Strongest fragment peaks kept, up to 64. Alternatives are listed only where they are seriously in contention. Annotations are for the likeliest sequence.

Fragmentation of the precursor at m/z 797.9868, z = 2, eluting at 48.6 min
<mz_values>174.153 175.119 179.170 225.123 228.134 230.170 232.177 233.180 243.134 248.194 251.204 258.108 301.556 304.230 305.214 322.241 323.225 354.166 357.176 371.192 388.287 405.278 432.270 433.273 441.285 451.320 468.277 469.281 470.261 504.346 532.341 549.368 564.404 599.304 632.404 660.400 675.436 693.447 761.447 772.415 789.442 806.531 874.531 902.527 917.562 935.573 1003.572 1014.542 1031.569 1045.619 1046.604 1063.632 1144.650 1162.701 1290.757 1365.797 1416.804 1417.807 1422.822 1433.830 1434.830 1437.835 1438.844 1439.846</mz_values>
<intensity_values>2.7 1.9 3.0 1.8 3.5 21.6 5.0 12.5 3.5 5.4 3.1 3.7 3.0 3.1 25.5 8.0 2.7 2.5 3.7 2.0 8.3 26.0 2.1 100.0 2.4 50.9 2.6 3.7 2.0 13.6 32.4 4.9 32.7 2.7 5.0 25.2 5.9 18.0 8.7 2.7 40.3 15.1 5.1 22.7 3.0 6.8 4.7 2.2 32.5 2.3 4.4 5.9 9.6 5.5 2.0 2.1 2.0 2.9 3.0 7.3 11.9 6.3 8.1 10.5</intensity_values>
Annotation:
451.320,y1
564.404,y2
693.447,y3
806.531,y4
935.573,y5
1063.632,y6
1162.701,y7
433.273,b1
532.341,b2
660.400,b3
789.442,b4
902.527,b5
1031.569,b6
1144.650,b7
675.436,y3-H2O
917.562,y5-H2O
1045.619,y6-H2O
1046.604,y6-NH3
772.415,b4-NH3
1014.542,b6-NH3
405.278,a1
504.346,a2
632.404,a3
761.447,a4
874.531,a5
1003.572,a6
225.123,int. EL-H2O
228.134,int. VQ
243.134,int. EL
258.108,int. QE
357.176,int. VQE
371.192,int. QEL
470.261,int. VQEL
305.214,cleaved tag
Best candidate: [+304.2071]-QVQELELK[+304.2071]
Posterior probability: 0.99
Precursor mass error: +0.2 ppm
Share of listed intensity explained: 77%
Bond coverage: 7 of 7
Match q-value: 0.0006
Observed mass: 1593.959 Da

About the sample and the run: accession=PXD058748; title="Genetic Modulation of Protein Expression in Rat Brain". The material is from Rattus norvegicus. Conditions of this sample: material: whole brain. The digest was prepared with trypsin. Measured on Orbitrap Fusion (HCD).